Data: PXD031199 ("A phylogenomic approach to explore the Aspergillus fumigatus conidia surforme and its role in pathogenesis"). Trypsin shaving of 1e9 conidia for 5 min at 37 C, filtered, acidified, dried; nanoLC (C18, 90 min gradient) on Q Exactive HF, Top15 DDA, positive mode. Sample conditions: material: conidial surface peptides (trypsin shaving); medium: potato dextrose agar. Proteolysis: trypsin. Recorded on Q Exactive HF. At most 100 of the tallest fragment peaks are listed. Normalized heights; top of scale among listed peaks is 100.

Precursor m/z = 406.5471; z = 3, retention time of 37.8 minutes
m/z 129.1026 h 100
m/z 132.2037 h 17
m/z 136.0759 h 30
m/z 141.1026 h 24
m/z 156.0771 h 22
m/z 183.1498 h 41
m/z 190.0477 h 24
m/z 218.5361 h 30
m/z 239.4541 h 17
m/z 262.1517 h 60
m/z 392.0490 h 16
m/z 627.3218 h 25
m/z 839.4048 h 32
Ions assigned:
y2 +SR	262.1517
y5 +HLD	627.3218
y7 +PD	839.4048
a2	141.1026
Shortlist:
* APPLPDHLDSR - good
Molecular formula: C53H84N16O17
Theoretical neutral mass: 1216.6200 Da
Error: -0.5 ppm
Explained intensity: 32%
Backbone bonds with an ion: 3 of 10
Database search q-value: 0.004
Termini: one end was not made by the enzyme
Stretches of unproven order: A1-L4, P5-D6, H7-D9, S10-R11